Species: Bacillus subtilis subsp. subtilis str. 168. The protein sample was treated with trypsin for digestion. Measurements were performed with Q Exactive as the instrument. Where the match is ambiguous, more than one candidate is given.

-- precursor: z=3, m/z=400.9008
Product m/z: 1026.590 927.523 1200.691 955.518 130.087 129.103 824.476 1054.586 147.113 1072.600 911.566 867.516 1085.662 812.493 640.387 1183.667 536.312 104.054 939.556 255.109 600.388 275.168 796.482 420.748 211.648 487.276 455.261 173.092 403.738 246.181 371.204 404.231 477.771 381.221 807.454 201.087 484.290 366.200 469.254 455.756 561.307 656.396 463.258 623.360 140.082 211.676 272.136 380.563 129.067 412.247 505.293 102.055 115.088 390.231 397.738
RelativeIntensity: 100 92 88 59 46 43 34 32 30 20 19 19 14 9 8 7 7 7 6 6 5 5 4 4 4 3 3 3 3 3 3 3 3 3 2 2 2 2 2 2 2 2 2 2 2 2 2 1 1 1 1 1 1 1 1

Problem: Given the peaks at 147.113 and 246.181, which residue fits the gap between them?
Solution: It works out to 99.068, which fits valine (V) (residue mass 99.068).

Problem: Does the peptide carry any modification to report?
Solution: None to report.

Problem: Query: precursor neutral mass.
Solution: By the relation M = (m/z − 1.00728) × 3, M is 1199.681 Da.

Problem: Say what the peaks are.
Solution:
104.054 → imm. M
129.103 → y_1-H2O
130.087 → y_1-NH3
147.113 → y_1
246.181 → y_2
255.109 → b_2-NH3
272.136 → b_2
371.204 → b_3
403.738 → b_7-H2O^2
404.231 → b_7-NH3^2
469.254 → b_8-H2O^2
484.290 → b_4
561.307 → y_5
623.360 → b_5-NH3
640.387 → b_5
796.482 → a_7
807.454 → b_7-NH3
812.493 → y_7-H2O
824.476 → b_7
927.523 → a_8
955.518 → b_8
1026.590 → a_9
1054.586 → b_9
1085.662 → y_9
1200.691 → p

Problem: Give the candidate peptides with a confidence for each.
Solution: DRVIRPSMVK
Conf.: 0.99

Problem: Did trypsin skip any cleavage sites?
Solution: The sequence shows 1: after R2.

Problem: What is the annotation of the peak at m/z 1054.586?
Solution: m/z 1054.586 is assigned as b_9, that is, the first 9 residues (DRVIRPSMV), charge 1+.

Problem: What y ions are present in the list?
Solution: y1, y2, y5 and y9.

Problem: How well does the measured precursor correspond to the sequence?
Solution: The m/z calculates to 400.9009, so the error is -0.2 ppm.